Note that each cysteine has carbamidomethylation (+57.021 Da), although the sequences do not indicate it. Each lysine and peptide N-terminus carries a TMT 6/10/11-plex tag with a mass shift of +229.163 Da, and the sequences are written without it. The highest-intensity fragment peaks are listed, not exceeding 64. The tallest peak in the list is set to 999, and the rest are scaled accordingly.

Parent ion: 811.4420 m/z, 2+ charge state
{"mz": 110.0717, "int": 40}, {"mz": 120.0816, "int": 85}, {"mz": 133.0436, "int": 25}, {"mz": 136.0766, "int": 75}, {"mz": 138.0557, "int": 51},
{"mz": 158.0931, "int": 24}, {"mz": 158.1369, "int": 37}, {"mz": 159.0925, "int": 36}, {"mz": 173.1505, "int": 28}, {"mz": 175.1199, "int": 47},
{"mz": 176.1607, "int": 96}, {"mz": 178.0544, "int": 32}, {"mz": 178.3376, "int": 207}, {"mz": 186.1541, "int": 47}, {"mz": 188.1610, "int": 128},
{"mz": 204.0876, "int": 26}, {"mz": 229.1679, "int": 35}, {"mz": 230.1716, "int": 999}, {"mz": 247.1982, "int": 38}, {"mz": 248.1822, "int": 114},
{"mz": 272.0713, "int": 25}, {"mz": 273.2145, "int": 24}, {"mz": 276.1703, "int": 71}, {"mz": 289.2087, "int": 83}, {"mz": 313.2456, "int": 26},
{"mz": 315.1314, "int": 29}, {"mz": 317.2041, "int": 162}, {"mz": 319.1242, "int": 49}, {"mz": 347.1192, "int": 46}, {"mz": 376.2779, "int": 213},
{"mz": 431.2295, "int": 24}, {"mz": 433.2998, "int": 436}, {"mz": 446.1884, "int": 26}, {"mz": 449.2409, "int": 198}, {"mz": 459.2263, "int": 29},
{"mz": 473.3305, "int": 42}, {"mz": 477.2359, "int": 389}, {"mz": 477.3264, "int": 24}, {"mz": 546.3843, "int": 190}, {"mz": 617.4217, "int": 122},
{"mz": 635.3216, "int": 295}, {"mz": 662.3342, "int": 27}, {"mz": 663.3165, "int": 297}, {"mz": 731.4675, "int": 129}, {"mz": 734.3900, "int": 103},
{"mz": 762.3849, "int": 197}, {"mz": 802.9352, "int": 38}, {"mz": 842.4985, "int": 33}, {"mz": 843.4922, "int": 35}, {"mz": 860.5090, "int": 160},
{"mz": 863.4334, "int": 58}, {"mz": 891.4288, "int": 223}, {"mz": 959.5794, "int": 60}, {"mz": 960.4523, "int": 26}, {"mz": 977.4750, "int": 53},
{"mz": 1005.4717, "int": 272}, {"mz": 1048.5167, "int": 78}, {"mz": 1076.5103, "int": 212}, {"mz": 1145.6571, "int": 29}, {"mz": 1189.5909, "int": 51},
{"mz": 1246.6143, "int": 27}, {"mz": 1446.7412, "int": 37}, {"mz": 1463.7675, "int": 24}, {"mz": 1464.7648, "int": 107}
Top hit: SCWVENAIGK
Estimated probability: 99%
Modifications: only the fixed ones
Elemental formula: C66[13C]8H118N16[15N]2O20S
Theoretical neutral mass: 1620.8700 Da
Termini: one end was not made by the enzyme
Peak labels:
imm C(cam) 133.0436
imm W 159.0925
cleaved tag 230.1716
a1+ 289.2087
int(ENA) 315.1314
b1+ 317.2041
int(CW-CO) 319.1242
int(CW) 347.1192
y1+ 376.2779
y2+ 433.2998
int(CWV) 446.1884
a2+ 449.2409
b2-H2O+ 459.2263
b2+ 477.2359
y3+ 546.3843
y4+ 617.4217
a3+ 635.3216
b3+ 663.3165
y5+ 731.4675
a4+ 734.3900
b4+ 762.3849
p-NH3++ 802.9352
y6-H2O+ 842.4985
y6+ 860.5090
a5+ 863.4334
b5+ 891.4288
y7+ 959.5794
a6+ 977.4750
b6+ 1005.4717
a7+ 1048.5167
b7+ 1076.5103
y8+ 1145.6571
b8+ 1189.5909
b9+ 1246.6143

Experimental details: The study covers Homo sapiens and Rattus norvegicus. Digestion protease: trypsin. The instrument in this experiment was Orbitrap Fusion Lumos; ions were fragmented by HCD.